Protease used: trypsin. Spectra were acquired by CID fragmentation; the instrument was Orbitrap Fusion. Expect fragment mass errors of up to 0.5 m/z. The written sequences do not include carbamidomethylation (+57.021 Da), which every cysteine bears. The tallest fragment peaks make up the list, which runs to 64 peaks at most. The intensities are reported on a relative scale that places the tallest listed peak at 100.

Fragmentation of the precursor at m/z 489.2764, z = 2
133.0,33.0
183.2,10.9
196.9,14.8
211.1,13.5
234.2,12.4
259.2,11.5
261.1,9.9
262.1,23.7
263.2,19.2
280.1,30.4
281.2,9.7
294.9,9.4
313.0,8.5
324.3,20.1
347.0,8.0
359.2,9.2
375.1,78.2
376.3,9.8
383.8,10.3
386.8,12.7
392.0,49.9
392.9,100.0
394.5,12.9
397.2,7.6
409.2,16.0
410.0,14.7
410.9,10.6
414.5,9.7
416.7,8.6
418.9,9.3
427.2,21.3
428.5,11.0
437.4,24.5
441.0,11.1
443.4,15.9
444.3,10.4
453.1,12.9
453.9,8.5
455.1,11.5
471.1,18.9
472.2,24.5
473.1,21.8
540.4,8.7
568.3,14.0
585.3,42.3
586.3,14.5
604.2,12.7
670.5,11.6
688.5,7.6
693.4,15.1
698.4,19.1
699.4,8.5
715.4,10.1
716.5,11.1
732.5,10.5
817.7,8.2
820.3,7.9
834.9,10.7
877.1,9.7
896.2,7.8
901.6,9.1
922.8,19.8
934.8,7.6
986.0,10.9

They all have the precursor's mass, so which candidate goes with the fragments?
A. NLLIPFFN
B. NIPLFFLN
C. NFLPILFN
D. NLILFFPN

NFLPILFN, option C. In terms of matched b and y ions, the counts are 5 for A, 5 for B, 9 for C and 2 for D.

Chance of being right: 99%
Explained peaks: 133.0 is y1; 262.1 is b2; 280.1 is y2; 375.1 is b3; 472.2 is b4; 568.3 is b5-NH3; 585.3 is b5; 698.4 is b6; 716.5 is y6